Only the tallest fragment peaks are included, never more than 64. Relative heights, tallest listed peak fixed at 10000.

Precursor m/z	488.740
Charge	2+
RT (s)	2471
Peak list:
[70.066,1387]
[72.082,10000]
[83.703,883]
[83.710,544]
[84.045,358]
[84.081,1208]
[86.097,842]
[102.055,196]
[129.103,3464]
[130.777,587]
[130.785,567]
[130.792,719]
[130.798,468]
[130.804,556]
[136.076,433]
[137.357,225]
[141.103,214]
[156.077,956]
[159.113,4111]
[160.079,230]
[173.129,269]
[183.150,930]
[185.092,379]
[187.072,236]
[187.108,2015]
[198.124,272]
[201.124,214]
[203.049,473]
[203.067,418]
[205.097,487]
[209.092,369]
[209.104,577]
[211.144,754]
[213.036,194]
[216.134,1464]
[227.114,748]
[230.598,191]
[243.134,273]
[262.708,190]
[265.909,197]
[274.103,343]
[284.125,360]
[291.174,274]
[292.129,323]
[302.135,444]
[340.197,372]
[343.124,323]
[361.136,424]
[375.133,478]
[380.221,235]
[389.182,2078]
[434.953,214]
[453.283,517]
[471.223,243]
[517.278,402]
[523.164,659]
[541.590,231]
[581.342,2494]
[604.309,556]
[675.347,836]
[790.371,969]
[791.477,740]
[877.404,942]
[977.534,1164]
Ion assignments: Imm-P (70.066) | Imm-V (72.082) | Imm-K-NH3 (84.081) | a2 (159.113) | internal PS (185.092) | internal DA (187.072) | b2 (187.108) | internal SK-H2O (198.124) | internal SD (203.067) | y1 (205.097) | internal SK (216.134) | internal SDA (274.103) | b3-H2O (284.125) | y2 (292.129) | b3 (302.135) | internal SDAS (361.136) | y3 (389.182) | y4 (517.278) | y5 (604.309) | y6 (675.347) | y7 (790.371) | y8 (877.404)
Possible identities:
* VSDASKPSW, 99%
Formula: C43H65N11O15
Share of listed intensity explained: 55%
Taxon: Homo sapiens
Order not fixed by the main ion series: none

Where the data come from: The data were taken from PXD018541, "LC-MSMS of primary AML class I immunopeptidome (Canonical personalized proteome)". Sample: Homo sapiens. Recorded for this sample: material: leukemic blasts; clinical group: acute myeloid leukemia; extract: MHC class I peptides. The samples were not digested with a protease. Which instrument? Q Exactive HF.